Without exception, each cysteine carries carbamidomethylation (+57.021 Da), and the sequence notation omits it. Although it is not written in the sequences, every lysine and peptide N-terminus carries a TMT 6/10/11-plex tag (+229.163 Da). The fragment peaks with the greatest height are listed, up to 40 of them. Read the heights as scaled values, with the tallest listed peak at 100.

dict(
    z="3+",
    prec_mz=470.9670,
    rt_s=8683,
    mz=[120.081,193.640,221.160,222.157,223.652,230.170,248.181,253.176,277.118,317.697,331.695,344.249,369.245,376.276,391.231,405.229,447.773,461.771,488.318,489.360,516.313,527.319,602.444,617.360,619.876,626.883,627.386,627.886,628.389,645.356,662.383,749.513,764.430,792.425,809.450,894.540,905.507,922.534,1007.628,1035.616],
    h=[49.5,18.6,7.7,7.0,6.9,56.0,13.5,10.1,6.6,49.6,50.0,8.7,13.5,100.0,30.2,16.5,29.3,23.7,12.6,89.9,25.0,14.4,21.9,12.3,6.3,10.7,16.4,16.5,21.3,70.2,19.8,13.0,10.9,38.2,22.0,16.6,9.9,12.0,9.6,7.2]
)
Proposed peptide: RFEFLLK
Match probability: 0.99
Modifications: only the fixed ones; Monoisotopic mass: 1409.8801 Da; Error: -0.6 ppm; Cleavages seen: 5 of 6; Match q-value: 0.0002; Protein: SWI/SNF-related matrix-associated actin-dependent regulator of chromatin subfamily A member 1 (SMARCA1, P28370); Species: Homo sapiens; Measured neutral mass: 1409.879 Da; Residues whose order the peaks leave open: F2-E3
Identified fragments: 376.276: y1; 489.360: y2; 602.444: y3; 749.513: y4; 193.640: b1 2+; 662.383: b3; 331.695: b3 2+; 809.450: b4; 405.229: b4 2+; 922.534: b5; 461.771: b5 2+; 1035.616: b6; 516.313: b2-NH3; 645.356: b3-NH3; 792.425: b4-NH3; 905.507: b5-NH3; 894.540: a5; 1007.628: a6; 277.118: FE internal; 120.081: Imm-F; 230.170: whole tag

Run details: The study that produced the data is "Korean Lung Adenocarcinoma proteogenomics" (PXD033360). Source organism: Homo sapiens. Sample conditions: material: lung tissue; clinical group: never-smoker lung adenocarcinoma without EGFR or ALK alteration; extract: tryptic peptides, high-pH reversed-phase fraction, global proteome; fraction: 3. The digest was prepared with trypsin. Spectra from Q Exactive, fragmentation method HCD.